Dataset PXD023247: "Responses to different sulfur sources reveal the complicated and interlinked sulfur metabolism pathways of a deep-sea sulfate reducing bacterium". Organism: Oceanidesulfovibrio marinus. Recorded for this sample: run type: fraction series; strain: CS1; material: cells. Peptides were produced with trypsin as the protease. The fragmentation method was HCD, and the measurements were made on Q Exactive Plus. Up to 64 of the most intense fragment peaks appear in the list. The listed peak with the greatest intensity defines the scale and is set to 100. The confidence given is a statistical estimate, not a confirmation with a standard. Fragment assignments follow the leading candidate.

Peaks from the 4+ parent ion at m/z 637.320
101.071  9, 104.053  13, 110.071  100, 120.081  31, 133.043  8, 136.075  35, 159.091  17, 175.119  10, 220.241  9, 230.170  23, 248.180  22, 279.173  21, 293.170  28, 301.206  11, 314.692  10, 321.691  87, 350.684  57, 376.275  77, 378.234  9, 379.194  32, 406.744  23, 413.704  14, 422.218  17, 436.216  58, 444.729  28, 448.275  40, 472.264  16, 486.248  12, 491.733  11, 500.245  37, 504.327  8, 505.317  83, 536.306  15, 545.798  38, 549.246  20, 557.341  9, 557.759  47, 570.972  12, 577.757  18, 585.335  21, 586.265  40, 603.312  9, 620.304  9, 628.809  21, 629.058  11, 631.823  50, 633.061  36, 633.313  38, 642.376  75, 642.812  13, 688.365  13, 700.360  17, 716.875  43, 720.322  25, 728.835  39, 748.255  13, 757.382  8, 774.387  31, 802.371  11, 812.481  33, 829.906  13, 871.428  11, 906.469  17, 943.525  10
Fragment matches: {"y1": 376.275, "y2": 505.317, "y3": 642.376, "y3^2": 321.691, "y4^2": 378.234, "y5": 812.481, "y5^2": 406.744, "y6": 943.525, "y6^2": 472.264, "y7^2": 545.798, "y8^2": 603.312, "y9^2": 631.823, "y10^2": 688.365, "y11^2": 716.875, "y12^2": 774.387, "b1": 301.206, "b2": 448.275, "b3": 585.335, "b3^2": 293.170, "b4": 700.360, "b4^2": 350.684, "b5": 757.382, "b5^2": 379.194, "b6": 871.428, "b6^2": 436.216, "b7^2": 500.245, "b8^2": 557.759, "b9^2": 586.265, "b10^2": 642.812, "b12^2": 728.835, "b13^2": 802.371, "y13-NH3^2": 829.906, "b7-NH3^2": 491.733, "b8-NH3^2": 549.246, "b9-NH3^2": 577.757, "b12-NH3^2": 720.322, "a3": 557.341, "prec-NH3^4": 633.061, "immonium Q": 101.071, "immonium M": 104.053, "immonium H": 110.071, "immonium F": 120.081, "intact tag": 230.170, "prec-NH3^4 isotope": 633.313}
Best hit: [+229.1629]-AFHDGNQDGLGDFMGLHEK[+229.1629]
Confidence in the match: 99%
Share of listed intensity explained: 82%
Cleavages seen: 18 of 18
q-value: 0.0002
Taxon: Oceanidesulfovibrio marinus
Observed mass: 2545.251 Da
Order not fixed by the main ion series: none